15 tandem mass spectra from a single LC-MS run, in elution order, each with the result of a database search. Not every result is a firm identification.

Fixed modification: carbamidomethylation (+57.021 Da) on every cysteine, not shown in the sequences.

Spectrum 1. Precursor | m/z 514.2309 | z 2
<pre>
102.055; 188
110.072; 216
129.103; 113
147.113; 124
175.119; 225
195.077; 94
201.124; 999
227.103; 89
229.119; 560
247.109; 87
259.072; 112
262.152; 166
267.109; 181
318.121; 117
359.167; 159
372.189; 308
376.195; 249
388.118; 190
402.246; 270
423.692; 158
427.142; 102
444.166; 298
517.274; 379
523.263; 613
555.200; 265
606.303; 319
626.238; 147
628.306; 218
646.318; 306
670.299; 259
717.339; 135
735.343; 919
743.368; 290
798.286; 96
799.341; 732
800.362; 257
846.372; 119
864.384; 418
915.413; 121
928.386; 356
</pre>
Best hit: VEEM(+15.99)FNSR (confidence 0.99)
Calculated mass: 1026.4440 Da
Error: +3.1 ppm
Cleavages seen: 7 of 7
Protein match: Thimet oligopeptidase (THOP1, A0A8V1AES1)
Assigned peaks:
<pre>
102.055; 188 "immonium E"
110.072; 216 "?"
129.103; 113 "?"
147.113; 124 "?"
175.119; 225 "y1"
195.077; 94 "?"
201.124; 999 "a2"
227.103; 89 "?"
229.119; 560 "b2"
247.109; 87 "?"
259.072; 112 "?"
262.152; 166 "y2"
267.109; 181 "?"
318.121; 117 "?"
359.167; 159 "y3-17"
372.189; 308 "?"
376.195; 249 "y3"
388.118; 190 "?"
402.246; 270 "?"
423.692; 158 "?"
427.142; 102 "?"
444.166; 298 "?"
517.274; 379 "?"
523.263; 613 "y4"
555.200; 265 "?"
606.303; 319 "y5-64"
626.238; 147 "?"
628.306; 218 "?"
646.318; 306 "?"
670.299; 259 "y5"
717.339; 135 "?"
735.343; 919 "y6-64"
743.368; 290 "?"
798.286; 96 "?"
799.341; 732 "y6"
800.362; 257 "?"
846.372; 119 "?"
864.384; 418 "y7-64"
915.413; 121 "?"
928.386; 356 "y7"
</pre>

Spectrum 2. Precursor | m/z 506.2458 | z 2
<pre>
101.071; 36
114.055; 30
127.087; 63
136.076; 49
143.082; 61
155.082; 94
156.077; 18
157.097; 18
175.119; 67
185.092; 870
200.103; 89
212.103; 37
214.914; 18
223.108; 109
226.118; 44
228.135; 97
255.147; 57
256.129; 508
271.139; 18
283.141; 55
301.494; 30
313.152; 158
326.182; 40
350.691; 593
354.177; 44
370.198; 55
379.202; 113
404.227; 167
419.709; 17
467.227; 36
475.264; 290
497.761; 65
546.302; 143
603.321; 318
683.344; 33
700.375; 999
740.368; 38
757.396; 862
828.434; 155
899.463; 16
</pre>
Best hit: no reliable match

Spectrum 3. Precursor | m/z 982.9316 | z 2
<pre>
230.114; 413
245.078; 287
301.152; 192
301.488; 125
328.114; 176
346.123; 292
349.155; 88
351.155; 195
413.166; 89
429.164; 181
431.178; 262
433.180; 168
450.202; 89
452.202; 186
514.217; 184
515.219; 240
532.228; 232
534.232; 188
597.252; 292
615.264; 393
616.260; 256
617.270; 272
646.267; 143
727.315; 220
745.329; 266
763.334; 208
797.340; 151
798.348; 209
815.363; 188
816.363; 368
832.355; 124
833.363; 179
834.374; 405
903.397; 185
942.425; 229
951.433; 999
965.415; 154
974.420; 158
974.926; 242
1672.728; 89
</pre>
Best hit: no reliable match

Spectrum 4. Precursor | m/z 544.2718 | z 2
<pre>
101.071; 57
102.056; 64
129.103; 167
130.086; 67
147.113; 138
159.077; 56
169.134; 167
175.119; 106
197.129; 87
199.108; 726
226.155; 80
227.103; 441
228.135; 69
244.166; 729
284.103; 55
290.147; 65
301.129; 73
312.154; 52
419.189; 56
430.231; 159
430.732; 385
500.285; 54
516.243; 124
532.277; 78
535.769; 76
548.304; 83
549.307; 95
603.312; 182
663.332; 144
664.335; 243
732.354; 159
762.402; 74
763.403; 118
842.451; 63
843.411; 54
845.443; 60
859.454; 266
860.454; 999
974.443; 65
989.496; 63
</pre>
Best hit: LNQEALEDR (confidence 0.90)
Calculated mass: 1086.5306 Da
Error: -1.4 ppm
Cleavages seen: 7 of 8
Assigned peaks:
<pre>
101.071; 57 "immonium Q"
102.056; 64 "immonium E"
129.103; 167 "?"
130.086; 67 "?"
147.113; 138 "?"
159.077; 56 "?"
169.134; 167 "?"
175.119; 106 "y1"
197.129; 87 "?"
199.108; 726 "?"
226.155; 80 "?"
227.103; 441 "?"
228.135; 69 "b2"
244.166; 729 "?"
284.103; 55 "?"
290.147; 65 "y2"
301.129; 73 "?"
312.154; 52 "?"
419.189; 56 "y3"
430.231; 159 "?"
430.732; 385 "?"
500.285; 54 "?"
516.243; 124 "?"
532.277; 78 "y4"
535.769; 76 "?"
548.304; 83 "?"
549.307; 95 "?"
603.312; 182 "y5"
663.332; 144 "?"
664.335; 243 "?"
732.354; 159 "y6"
762.402; 74 "?"
763.403; 118 "?"
842.451; 63 "?"
843.411; 54 "?"
845.443; 60 "?"
859.454; 266 "?"
860.454; 999 "?"
974.443; 65 "?"
989.496; 63 "?"
</pre>

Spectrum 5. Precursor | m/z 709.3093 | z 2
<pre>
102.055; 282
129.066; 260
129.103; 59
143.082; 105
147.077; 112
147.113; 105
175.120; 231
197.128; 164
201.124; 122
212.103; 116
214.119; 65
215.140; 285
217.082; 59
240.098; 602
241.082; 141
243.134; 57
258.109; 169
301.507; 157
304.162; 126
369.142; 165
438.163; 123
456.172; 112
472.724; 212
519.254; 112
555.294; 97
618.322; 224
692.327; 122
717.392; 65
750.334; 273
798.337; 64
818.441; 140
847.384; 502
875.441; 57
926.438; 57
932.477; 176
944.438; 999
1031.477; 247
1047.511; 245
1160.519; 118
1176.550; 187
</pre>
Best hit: EQESPPPFEDDK (confidence 0.99)
Calculated mass: 1416.6045 Da
Error: -0.3 ppm
Cleavages seen: 6 of 11
Assigned peaks:
<pre>
102.055; 282 "a1"
129.066; 260 "?"
129.103; 59 "y1-18"
143.082; 105 "?"
147.077; 112 "?"
147.113; 105 "y1"
175.120; 231 "?"
197.128; 164 "?"
201.124; 122 "?"
212.103; 116 "?"
214.119; 65 "?"
215.140; 285 "?"
217.082; 59 "int(ES)"
240.098; 602 "b2-18"
241.082; 141 "b2-17"
243.134; 57 "?"
258.109; 169 "b2"
301.507; 157 "?"
304.162; 126 "?"
369.142; 165 "b3-18"
438.163; 123 "?"
456.172; 112 "b4-18"
472.724; 212 "y8^2"
519.254; 112 "?"
555.294; 97 "?"
618.322; 224 "?"
692.327; 122 "?"
717.392; 65 "?"
750.334; 273 "y6"
798.337; 64 "?"
818.441; 140 "?"
847.384; 502 "y7"
875.441; 57 "?"
926.438; 57 "y8-18"
932.477; 176 "?"
944.438; 999 "y8"
1031.477; 247 "y9"
1047.511; 245 "?"
1160.519; 118 "y10"
1176.550; 187 "?"
</pre>

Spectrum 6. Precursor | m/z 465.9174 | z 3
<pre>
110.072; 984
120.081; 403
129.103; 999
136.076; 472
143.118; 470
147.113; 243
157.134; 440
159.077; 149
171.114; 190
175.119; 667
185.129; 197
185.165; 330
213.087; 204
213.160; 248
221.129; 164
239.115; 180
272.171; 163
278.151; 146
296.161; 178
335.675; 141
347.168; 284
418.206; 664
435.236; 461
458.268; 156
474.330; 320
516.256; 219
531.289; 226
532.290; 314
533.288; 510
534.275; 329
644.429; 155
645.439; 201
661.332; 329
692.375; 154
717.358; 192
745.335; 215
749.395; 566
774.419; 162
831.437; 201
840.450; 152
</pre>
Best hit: HTPPTIGGSLPYR (confidence 0.95)
Calculated mass: 1394.7306 Da
Error: -0.2 ppm
Cleavages seen: 5 of 12
Assigned peaks:
<pre>
110.072; 984 "immonium H"
120.081; 403 "?"
129.103; 999 "?"
136.076; 472 "immonium Y"
143.118; 470 "?"
147.113; 243 "?"
157.134; 440 "?"
159.077; 149 "?"
171.114; 190 "?"
175.119; 667 "y1"
185.129; 197 "?"
185.165; 330 "?"
213.087; 204 "?"
213.160; 248 "?"
221.129; 164 "?"
239.115; 180 "b2"
272.171; 163 "?"
278.151; 146 "int(TPP-18)"
296.161; 178 "int(TPP)"
335.675; 141 "?"
347.168; 284 "?"
418.206; 664 "y3-17"
435.236; 461 "y3"
458.268; 156 "?"
474.330; 320 "?"
516.256; 219 "b5-18"
531.289; 226 "y4-17"
532.290; 314 "?"
533.288; 510 "?"
534.275; 329 "?"
644.429; 155 "?"
645.439; 201 "?"
661.332; 329 "?"
692.375; 154 "y6"
717.358; 192 "?"
745.335; 215 "?"
749.395; 566 "y7"
774.419; 162 "?"
831.437; 201 "?"
840.450; 152 "?"
</pre>

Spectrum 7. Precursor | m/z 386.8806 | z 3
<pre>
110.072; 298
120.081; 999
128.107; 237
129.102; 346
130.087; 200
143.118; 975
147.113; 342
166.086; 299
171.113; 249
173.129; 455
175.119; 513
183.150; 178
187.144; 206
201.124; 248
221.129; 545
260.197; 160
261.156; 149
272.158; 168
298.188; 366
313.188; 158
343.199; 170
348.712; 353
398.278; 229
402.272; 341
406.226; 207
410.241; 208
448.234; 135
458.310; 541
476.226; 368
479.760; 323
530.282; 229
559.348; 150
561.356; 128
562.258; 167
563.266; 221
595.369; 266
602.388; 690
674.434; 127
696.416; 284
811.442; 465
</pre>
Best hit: VTFDTHALVR (confidence 0.98)
Calculated mass: 1157.6193 Da
Error: +0.6 ppm
Cleavages seen: 7 of 9
Protein match: Coiled-coil domain containing 90B (CCDC90B, A0A8V0XXC7)
Assigned peaks:
<pre>
110.072; 298 "immonium H"
120.081; 999 "immonium F"
128.107; 237 "?"
129.102; 346 "?"
130.087; 200 "?"
143.118; 975 "?"
147.113; 342 "?"
166.086; 299 "?"
171.113; 249 "?"
173.129; 455 "a2"
175.119; 513 "y1"
183.150; 178 "?"
187.144; 206 "?"
201.124; 248 "b2"
221.129; 545 "?"
260.197; 160 "?"
261.156; 149 "?"
272.158; 168 "?"
298.188; 366 "y5^2"
313.188; 158 "?"
343.199; 170 "?"
348.712; 353 "y6^2"
398.278; 229 "?"
402.272; 341 "?"
406.226; 207 "y7^2"
410.241; 208 "?"
448.234; 135 "?"
458.310; 541 "y4"
476.226; 368 "?"
479.760; 323 "y8^2"
530.282; 229 "y9^2"
559.348; 150 "?"
561.356; 128 "?"
562.258; 167 "?"
563.266; 221 "?"
595.369; 266 "y5"
602.388; 690 "?"
674.434; 127 "?"
696.416; 284 "y6"
811.442; 465 "y7"
</pre>

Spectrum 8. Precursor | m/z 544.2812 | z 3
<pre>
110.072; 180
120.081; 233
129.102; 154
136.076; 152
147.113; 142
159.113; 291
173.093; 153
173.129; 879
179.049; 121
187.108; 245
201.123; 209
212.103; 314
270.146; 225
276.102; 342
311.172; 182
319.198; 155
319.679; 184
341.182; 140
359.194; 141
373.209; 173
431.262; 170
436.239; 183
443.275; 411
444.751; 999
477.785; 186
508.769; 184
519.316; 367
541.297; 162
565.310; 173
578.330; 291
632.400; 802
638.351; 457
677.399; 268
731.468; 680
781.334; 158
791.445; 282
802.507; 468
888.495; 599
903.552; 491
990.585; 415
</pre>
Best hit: YM(+15.99)HIGYIVPPAPEK (confidence 0.85); or none of these (confidence 0.15)
Calculated mass: 1629.8225 Da
Error: -0.4 ppm
Cleavages seen: 5 of 13
Assigned peaks:
<pre>
110.072; 180 "immonium H"
120.081; 233 "?"
129.102; 154 "y1-18"
136.076; 152 "immonium Y"
147.113; 142 "y1"
159.113; 291 "?"
173.093; 153 "?"
173.129; 879 "?"
179.049; 121 "?"
187.108; 245 "y3^2"
201.123; 209 "?"
212.103; 314 "?"
270.146; 225 "?"
276.102; 342 "?"
311.172; 182 "?"
319.198; 155 "?"
319.679; 184 "y6^2"
341.182; 140 "?"
359.194; 141 "?"
373.209; 173 "y3"
431.262; 170 "?"
436.239; 183 "?"
443.275; 411 "?"
444.751; 999 "?"
477.785; 186 "?"
508.769; 184 "?"
519.316; 367 "?"
541.297; 162 "y5"
565.310; 173 "?"
578.330; 291 "?"
632.400; 802 "?"
638.351; 457 "y6"
677.399; 268 "?"
731.468; 680 "?"
781.334; 158 "b6"
791.445; 282 "?"
802.507; 468 "?"
888.495; 599 "?"
903.552; 491 "?"
990.585; 415 "?"
</pre>

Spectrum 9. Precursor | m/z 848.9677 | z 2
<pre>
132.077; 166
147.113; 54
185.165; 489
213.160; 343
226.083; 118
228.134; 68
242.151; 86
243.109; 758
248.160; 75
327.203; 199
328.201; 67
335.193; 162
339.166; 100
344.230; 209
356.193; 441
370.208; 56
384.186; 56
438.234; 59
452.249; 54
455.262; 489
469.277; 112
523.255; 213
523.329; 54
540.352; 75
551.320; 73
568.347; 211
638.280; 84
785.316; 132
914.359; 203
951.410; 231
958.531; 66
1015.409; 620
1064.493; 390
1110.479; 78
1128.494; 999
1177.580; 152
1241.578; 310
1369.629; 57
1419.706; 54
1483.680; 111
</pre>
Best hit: LQQVNGVGQGLIQSAGK (confidence 0.35); or none of these (confidence 0.65)
Assigned peaks:
<pre>
132.077; 166 "?"
147.113; 54 "y1"
185.165; 489 "?"
213.160; 343 "?"
226.083; 118 "?"
228.134; 68 "?"
242.151; 86 "b2"
243.109; 758 "?"
248.160; 75 "?"
327.203; 199 "?"
328.201; 67 "?"
335.193; 162 "?"
339.166; 100 "?"
344.230; 209 "?"
356.193; 441 "?"
370.208; 56 "b3"
384.186; 56 "?"
438.234; 59 "?"
452.249; 54 "b4-17"
455.262; 489 "?"
469.277; 112 "b4"
523.255; 213 "?"
523.329; 54 "?"
540.352; 75 "?"
551.320; 73 "?"
568.347; 211 "?"
638.280; 84 "?"
785.316; 132 "?"
914.359; 203 "?"
951.410; 231 "?"
958.531; 66 "y10"
1015.409; 620 "?"
1064.493; 390 "?"
1110.479; 78 "?"
1128.494; 999 "?"
1177.580; 152 "?"
1241.578; 310 "?"
1369.629; 57 "?"
1419.706; 54 "?"
1483.680; 111 "?"
</pre>

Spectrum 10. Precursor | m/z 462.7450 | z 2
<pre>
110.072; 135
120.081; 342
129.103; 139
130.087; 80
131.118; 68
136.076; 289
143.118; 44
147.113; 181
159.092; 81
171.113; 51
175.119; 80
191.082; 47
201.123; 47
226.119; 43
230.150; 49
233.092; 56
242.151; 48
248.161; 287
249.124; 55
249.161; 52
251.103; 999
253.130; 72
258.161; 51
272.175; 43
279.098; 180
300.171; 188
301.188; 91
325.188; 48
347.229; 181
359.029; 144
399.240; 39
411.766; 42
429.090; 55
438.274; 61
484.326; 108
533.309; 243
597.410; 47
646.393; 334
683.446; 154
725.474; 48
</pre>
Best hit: DYLWVTK (confidence 0.90)
Calculated mass: 923.4753 Da
Error: +0.2 ppm
Cleavages seen: 5 of 6
Assigned peaks:
<pre>
110.072; 135 "?"
120.081; 342 "?"
129.103; 139 "y1-18"
130.087; 80 "y1-17"
131.118; 68 "?"
136.076; 289 "immonium Y"
143.118; 44 "?"
147.113; 181 "y1"
159.092; 81 "immonium W"
171.113; 51 "?"
175.119; 80 "?"
191.082; 47 "?"
201.123; 47 "int(VT)"
226.119; 43 "?"
230.150; 49 "y2-18"
233.092; 56 "?"
242.151; 48 "?"
248.161; 287 "y2"
249.124; 55 "?"
249.161; 52 "?"
251.103; 999 "a2"
253.130; 72 "?"
258.161; 51 "?"
272.175; 43 "int(LW-28)"
279.098; 180 "b2"
300.171; 188 "int(LW)"
301.188; 91 "?"
325.188; 48 "?"
347.229; 181 "y3"
359.029; 144 "?"
399.240; 39 "int(LWV)"
411.766; 42 "?"
429.090; 55 "?"
438.274; 61 "?"
484.326; 108 "?"
533.309; 243 "y4"
597.410; 47 "?"
646.393; 334 "y5"
683.446; 154 "?"
725.474; 48 "?"
</pre>

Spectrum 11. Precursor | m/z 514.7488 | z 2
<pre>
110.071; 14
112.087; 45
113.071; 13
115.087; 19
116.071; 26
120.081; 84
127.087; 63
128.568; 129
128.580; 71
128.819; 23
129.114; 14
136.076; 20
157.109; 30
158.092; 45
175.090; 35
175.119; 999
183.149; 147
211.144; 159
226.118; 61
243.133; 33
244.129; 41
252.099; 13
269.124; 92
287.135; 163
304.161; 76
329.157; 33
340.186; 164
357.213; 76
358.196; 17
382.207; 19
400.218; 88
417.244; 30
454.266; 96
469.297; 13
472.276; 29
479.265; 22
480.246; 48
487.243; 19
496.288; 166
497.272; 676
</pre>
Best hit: unidentified

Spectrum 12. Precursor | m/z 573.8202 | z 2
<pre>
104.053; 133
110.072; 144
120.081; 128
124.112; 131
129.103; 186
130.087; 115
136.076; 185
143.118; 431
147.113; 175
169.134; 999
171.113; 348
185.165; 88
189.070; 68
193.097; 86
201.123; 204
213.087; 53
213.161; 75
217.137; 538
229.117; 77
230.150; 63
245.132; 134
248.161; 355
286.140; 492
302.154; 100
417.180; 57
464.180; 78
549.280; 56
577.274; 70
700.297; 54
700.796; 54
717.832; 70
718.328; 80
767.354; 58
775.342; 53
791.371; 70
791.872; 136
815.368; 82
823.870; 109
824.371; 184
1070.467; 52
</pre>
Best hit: not identified

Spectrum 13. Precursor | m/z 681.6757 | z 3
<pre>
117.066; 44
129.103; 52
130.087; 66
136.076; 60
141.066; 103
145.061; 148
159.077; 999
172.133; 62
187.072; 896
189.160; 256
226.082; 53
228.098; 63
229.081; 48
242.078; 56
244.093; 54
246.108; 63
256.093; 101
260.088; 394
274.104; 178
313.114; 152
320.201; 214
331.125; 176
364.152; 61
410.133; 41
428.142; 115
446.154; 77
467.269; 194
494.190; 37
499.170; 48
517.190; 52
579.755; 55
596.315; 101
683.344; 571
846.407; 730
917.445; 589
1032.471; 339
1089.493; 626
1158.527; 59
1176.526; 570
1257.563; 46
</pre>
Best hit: no peptide assigned

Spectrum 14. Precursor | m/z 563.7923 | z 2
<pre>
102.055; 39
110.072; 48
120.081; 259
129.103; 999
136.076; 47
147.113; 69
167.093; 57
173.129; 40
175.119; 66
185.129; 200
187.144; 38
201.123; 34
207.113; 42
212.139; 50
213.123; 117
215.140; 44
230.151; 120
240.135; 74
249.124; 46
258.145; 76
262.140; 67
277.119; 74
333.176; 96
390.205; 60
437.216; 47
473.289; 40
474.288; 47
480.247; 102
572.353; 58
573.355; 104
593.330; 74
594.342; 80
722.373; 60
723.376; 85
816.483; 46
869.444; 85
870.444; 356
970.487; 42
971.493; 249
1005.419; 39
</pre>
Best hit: KEFEDAFLK (confidence 0.75); or none of these (confidence 0.25)
Assigned peaks:
<pre>
102.055; 39 "immonium E"
110.072; 48 "?"
120.081; 259 "immonium F"
129.103; 999 "y1-18"
136.076; 47 "?"
147.113; 69 "y1"
167.093; 57 "?"
173.129; 40 "?"
175.119; 66 "?"
185.129; 200 "?"
187.144; 38 "?"
201.123; 34 "?"
207.113; 42 "?"
212.139; 50 "?"
213.123; 117 "?"
215.140; 44 "?"
230.151; 120 "a2"
240.135; 74 "b2-18"
249.124; 46 "?"
258.145; 76 "b2"
262.140; 67 "?"
277.119; 74 "?"
333.176; 96 "?"
390.205; 60 "?"
437.216; 47 "?"
473.289; 40 "?"
474.288; 47 "?"
480.247; 102 "?"
572.353; 58 "?"
573.355; 104 "?"
593.330; 74 "y5"
594.342; 80 "?"
722.373; 60 "y6"
723.376; 85 "?"
816.483; 46 "?"
869.444; 85 "y7"
870.444; 356 "?"
970.487; 42 "?"
971.493; 249 "?"
1005.419; 39 "?"
</pre>

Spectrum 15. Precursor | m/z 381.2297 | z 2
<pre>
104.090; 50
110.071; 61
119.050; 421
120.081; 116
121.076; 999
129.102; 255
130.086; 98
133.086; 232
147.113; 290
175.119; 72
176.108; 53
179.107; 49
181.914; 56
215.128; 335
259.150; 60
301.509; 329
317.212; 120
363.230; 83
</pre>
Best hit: no confident match

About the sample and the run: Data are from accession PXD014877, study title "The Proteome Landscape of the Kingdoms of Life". The proteins underwent trypsin digestion. Instrument: Q Exactive; fragmentation: HCD.